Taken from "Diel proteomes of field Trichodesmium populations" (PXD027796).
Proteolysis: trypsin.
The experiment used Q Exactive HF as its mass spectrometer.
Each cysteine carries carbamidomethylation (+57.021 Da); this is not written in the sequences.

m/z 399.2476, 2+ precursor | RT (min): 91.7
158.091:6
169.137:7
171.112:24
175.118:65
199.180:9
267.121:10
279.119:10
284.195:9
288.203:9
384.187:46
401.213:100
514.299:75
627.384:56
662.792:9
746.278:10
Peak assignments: {"175.118": "y1", "288.203": "y2", "514.299": "y4", "627.384": "y5", "171.112": "b2", "284.195": "b3", "158.091": "y1-NH3"}
ID: GIIPELR (tentative, 55%) / GLLLPER (doubtful, 35%)
Measured neutral mass: 796.481 Da